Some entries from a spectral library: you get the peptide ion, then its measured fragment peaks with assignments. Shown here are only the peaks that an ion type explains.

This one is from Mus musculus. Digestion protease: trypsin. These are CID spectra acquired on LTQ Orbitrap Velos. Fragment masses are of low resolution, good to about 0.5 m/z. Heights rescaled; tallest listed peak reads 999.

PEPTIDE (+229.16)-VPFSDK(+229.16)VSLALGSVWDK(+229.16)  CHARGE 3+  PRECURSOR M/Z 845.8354
301.25 49 = a1
329.28 97 = b1
376.23 158 = y1
473.27 55 = y2-H2O
491.26 46 = y2
616.43 66 = b7 2+
660.05 48 = b8 2+
677.46 159 = y3
678.41 55 = y3 iso1
752.28 240 = b10 2+
775.44 130 = b5
808.85 185 = b11 2+
837.14 87 = b12 2+
863.40 42 = y5
880.39 86 = b13 2+
881.27 373 = y12 2+
920.64 204 = y6
930.24 147 = b14 2+
1033.56 71 = y7
1034.60 53 = y7 iso1
1071.71 38 = b16-H2O 2+
1104.41 999 = y16 2+
ID confidence: 99%

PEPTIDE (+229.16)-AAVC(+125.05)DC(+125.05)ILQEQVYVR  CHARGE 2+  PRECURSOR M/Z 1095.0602
814.40 811 = b5
1034.32 307 = y8
1035.38 246 = y8 iso1
1042.45 406 = b6
1043.56 341 = b6 iso1
1086.12 365 = prec-H2O 2+
1155.67 564 = b7
1268.53 404 = b8
1375.57 999 = y10
1376.73 398 = y10 iso1
1396.67 321 = b9
1525.65 420 = b10
1718.68 431 = y12
1888.58 332 = y14
ID confidence: 98%